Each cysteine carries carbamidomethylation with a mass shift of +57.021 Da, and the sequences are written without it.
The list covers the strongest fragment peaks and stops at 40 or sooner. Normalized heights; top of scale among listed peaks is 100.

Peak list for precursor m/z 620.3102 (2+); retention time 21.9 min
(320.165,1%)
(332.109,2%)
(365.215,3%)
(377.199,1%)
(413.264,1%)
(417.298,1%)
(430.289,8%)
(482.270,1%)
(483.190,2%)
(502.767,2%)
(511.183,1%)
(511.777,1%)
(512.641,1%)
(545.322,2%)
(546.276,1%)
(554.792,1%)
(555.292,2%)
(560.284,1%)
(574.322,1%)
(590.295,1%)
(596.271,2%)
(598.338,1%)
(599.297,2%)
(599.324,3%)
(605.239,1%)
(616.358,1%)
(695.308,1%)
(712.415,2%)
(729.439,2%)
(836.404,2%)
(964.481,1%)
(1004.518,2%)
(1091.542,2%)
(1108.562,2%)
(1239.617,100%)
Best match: MSEYLADVRR - high
Theoretical neutral mass: 1238.6078 Da
Precursor error: -1.5 ppm
Matched intensity: 86%
Bonds covered: 5 of 9
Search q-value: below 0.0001
Source protein: DUF2853 domain-containing protein (BruAb1_1395, Q57CA8)
Neutral mass: 1238.606 Da
Peak annotations:
(320.165,1%) none
(332.109,2%) none
(365.215,3%) y6(2+)
(377.199,1%) none
(413.264,1%) y3-NH3
(417.298,1%) none
(430.289,8%) y3
(482.270,1%) none
(483.190,2%) a4
(502.767,2%) y8-NH3(2+)
(511.183,1%) b4
(511.777,1%) none
(512.641,1%) none
(545.322,2%) y4
(546.276,1%) y9-NH3(2+)
(554.792,1%) y9(2+)
(555.292,2%) none
(560.284,1%) none
(574.322,1%) none
(590.295,1%) none
(596.271,2%) none
(598.338,1%) y5-H2O
(599.297,2%) none
(599.324,3%) y5-NH3
(605.239,1%) none
(616.358,1%) y5
(695.308,1%) b6
(712.415,2%) y6-NH3
(729.439,2%) y6
(836.404,2%) none
(964.481,1%) none
(1004.518,2%) y8-NH3
(1091.542,2%) y9-NH3
(1108.562,2%) y9
(1239.617,100%) precursor

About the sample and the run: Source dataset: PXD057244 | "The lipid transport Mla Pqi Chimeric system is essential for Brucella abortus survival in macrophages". The biological material was derived from Brucella abortus. Conditions of this sample: material: cell lysate; extract: Strep-tag affinity pull-down of MpcA (MagStrep XT beads). Proteins were cut into peptides with trypsin. The instrument was timsTOF Pro.